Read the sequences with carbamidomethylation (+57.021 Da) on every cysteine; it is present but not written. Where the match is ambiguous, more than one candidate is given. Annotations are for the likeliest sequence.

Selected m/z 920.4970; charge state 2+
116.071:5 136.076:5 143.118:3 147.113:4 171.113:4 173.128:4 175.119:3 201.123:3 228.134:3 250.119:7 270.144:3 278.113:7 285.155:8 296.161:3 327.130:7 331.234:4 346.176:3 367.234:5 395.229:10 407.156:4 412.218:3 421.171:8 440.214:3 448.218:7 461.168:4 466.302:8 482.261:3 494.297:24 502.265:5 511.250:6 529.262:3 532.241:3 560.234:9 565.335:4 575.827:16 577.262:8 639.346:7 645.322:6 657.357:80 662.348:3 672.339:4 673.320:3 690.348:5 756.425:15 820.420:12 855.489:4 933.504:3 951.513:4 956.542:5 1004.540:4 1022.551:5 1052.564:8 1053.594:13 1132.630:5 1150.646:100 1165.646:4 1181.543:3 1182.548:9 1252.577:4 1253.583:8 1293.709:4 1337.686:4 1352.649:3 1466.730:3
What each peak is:
136.076,immonium Y
143.118,a2
147.113,y1
171.113,b2
201.123,y2-NH3
296.161,internal-PPT
327.130,internal-PGGD
331.234,y3
395.229,internal-PPTV
407.156,internal-N(deam)YQ
440.214,internal-PGGDL
494.297,internal-PPTVV
511.250,internal-PGGDLA
575.827,y12++
639.346,y7-H2O
657.357,y7
662.348,a6
672.339,b6-H2O
673.320,b6-NH3
690.348,b6
756.425,y8
855.489,y9
956.542,y10
1053.594,y11
1132.630,y12-H2O
1150.646,y12
Potential peptides:
  IGIN(deam)YQPPTVVPGGDLAK: 0.80
  IGINYQ(deam)PPTVVPGGDLAK: 0.20
Neutral mass: 1838.979 Da

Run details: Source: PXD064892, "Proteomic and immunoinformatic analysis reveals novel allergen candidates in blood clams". Protein digestion was performed with trypsin. The measurements were made on Orbitrap Exploris 240.